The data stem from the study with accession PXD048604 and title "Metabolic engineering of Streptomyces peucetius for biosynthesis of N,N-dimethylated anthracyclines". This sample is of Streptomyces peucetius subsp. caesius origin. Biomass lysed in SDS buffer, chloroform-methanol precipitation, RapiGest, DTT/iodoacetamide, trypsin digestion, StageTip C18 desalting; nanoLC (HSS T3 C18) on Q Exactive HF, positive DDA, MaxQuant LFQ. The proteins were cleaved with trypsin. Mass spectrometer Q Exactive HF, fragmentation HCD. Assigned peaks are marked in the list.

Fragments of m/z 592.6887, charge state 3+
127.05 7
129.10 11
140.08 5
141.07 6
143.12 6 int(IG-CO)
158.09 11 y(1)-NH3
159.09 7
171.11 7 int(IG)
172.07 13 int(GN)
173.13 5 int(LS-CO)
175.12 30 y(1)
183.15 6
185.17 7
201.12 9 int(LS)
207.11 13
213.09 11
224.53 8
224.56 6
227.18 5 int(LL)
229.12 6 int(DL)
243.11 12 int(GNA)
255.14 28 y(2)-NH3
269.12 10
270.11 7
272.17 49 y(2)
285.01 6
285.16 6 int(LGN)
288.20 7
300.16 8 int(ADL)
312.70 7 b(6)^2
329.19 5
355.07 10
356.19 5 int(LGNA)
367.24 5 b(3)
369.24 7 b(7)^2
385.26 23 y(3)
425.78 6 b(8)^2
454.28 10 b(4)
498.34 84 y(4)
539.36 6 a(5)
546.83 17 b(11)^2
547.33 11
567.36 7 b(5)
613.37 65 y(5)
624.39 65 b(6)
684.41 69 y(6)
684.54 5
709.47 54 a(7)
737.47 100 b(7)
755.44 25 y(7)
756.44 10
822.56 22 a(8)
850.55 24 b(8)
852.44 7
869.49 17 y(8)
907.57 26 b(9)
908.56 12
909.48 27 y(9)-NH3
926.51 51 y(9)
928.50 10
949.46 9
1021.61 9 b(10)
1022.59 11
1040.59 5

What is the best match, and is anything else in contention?
1) RPLSIGLLGNAADLLPR	high, 99%

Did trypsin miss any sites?
No.

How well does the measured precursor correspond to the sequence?
Calc. m/z 592.6879, error +1.4 ppm.